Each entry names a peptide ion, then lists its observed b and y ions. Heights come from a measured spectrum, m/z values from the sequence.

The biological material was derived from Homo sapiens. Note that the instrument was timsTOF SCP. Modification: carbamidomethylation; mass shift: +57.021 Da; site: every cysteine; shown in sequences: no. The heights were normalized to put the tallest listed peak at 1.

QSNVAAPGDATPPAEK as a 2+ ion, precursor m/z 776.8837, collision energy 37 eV
276.155(1.00) <y2>
330.141(0.83) <b3>
429.209(0.31) <b4>
500.246(0.61) <b5>
541.298(0.90) <y5>
571.283(0.69) <b6>
642.346(0.48) <y6>
840.385(0.60) <b9>
982.484(0.69) <y10>
1012.469(0.63) <b11>
1053.521(0.35) <y11>
1124.558(0.28) <y12>

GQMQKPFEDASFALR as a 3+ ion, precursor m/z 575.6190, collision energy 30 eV
253.658(0.47) <y4 2+>
288.203(0.25) <y2>
317.128(0.41) <b3>
359.240(0.29) <y3>
390.206(0.24) <y7 2+>
445.186(0.18) <b4>
506.309(0.33) <y4>
528.261(0.22) <y9 2+>
531.240(0.32) <b9 2+>
566.758(0.30) <b10 2+>
573.281(0.29) <b5>
576.788(0.55) <y10 2+>
593.341(1.00) <y5>
640.835(0.75) <y11 2+>
664.378(0.39) <y6>
670.334(0.28) <b6>
704.865(0.21) <y12 2+>
770.385(0.46) <y13 2+>
779.405(0.41) <y7>
817.403(0.22) <b7>
908.447(0.29) <y8>
1055.516(0.16) <y9>
1132.509(0.21) <b10>
1152.568(0.79) <y10>
1219.541(0.12) <b11>

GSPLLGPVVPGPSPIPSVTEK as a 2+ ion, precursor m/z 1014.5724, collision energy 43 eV
355.198(0.94) <b4>
468.282(0.39) <b5>
525.303(1.00) <b6>
660.356(0.49) <y6>
820.493(0.57) <b9>
1054.578(0.60) <y10>
1208.652(0.34) <y12>

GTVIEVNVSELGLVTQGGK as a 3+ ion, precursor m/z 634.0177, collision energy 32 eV
389.214(1.00) <y4>
490.262(0.70) <y5>
589.330(0.74) <y6>
702.414(0.64) <y7>
713.383(0.53) <b7>
759.436(0.76) <y8>
812.451(0.65) <b8>
872.520(0.34) <y9>
1187.663(0.08) <y12>
1198.631(0.74) <b12>

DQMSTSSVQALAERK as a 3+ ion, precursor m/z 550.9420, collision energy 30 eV
244.093(0.69) <b2>
303.214(0.57) <y2>
408.240(0.52) <y7 2+>
432.257(0.91) <y3>
457.775(0.16) <y8 2+>
503.294(0.45) <y4>
544.807(0.81) <y10 2+>
595.330(0.58) <y11 2+>
616.378(1.00) <y5>
638.846(0.94) <y12 2+>
687.415(0.38) <y6>
704.367(0.42) <y13 2+>
768.396(0.45) <y14 2+>
815.473(0.41) <y7>
914.542(0.36) <y8>
1001.574(0.27) <y9>
1088.606(0.28) <y10>